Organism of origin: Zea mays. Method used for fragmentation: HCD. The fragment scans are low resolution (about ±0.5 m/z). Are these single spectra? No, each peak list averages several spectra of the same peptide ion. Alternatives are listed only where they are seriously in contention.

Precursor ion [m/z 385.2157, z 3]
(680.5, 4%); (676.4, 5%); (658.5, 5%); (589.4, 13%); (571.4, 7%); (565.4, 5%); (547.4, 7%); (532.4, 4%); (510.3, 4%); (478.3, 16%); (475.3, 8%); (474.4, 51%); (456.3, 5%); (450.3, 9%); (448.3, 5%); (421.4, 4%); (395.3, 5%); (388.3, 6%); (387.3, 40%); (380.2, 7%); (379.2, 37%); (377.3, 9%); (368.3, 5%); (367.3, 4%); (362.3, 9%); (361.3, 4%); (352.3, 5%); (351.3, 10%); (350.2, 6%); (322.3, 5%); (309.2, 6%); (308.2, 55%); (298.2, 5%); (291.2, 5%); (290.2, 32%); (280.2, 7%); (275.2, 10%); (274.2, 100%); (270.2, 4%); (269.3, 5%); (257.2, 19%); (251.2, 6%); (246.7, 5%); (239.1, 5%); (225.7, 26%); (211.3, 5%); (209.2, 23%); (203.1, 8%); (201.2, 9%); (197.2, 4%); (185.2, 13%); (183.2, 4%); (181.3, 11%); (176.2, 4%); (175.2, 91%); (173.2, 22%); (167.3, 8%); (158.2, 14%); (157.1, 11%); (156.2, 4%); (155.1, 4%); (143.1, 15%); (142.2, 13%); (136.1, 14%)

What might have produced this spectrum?
GLHAVSDSLVR (high, 99%)

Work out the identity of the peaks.
143.1 -> a2; 157.1 -> y1-H2O; 158.2 -> y1-NH3; 175.2 -> y1; 257.2 -> y2-NH3; 274.2 -> y2; 280.2 -> a3; 290.2 -> b3-H2O; 308.2 -> b3; 351.3 -> a4; 379.2 -> b4; 380.2 -> b4 M+1; 387.3 -> y3; 456.3 -> y4-H2O; 474.4 -> y4; 475.3 -> y4 M+1; 478.3 -> b5; 547.4 -> b6-H2O; 565.4 -> b6; 589.4 -> y5; 676.4 -> y6; 680.5 -> b7

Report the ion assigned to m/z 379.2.
The ion b4 gives the peak at m/z 379.2; it corresponds to the first 4 residues (GLHA), charge 1+.

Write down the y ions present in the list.
y1, y2, y3, y4, y5 and y6.

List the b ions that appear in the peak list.
b3, b4, b5, b6 and b7.

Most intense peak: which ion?
Identity of m/z 274.2: y2 - the last 2 residues (VR), charge 1+.